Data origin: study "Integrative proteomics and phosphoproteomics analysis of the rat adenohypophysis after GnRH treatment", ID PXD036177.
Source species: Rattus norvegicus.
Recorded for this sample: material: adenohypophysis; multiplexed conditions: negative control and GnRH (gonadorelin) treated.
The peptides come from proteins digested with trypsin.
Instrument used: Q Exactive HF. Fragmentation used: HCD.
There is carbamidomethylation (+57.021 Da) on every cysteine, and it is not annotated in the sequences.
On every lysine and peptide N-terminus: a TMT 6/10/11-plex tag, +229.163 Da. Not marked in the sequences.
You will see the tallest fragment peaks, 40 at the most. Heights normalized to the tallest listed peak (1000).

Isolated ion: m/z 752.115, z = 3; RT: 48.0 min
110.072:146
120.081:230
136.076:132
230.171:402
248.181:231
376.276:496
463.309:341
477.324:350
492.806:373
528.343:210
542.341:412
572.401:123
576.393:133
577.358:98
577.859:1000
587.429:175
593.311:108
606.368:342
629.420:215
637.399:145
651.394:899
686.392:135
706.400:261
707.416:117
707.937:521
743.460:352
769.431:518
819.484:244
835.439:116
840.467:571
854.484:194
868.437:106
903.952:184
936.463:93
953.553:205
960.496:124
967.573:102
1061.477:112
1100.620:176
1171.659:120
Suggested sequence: KPWNVAFLAYETK
Confidence: almost certain
Modifications: only the fixed ones
Bonds covered: 10 of 12
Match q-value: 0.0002
Protein: Complement component C9 (C9, Q62930)
Location: 193-205
Protein's organism: Rattus norvegicus
Precursor neutral mass: 2253.323 Da
Order not shown by the fragments: P2-N4
Explained peaks: b6(2+) = 577.859; b7(2+) = 651.394; y5 = 840.467; b8(2+) = 707.937; y4 = 769.431; y1 = 376.276; b5(2+) = 542.341; cleaved tag = 230.171; b4(2+) = 492.806; b9(2+) = 743.460; y2 = 477.324; y3 = 606.368; immonium F = 120.081; y6 = 953.553; y7 = 1100.620; b1 = 587.429; immonium Y = 136.076; y8 = 1171.659; b4-17 = 967.573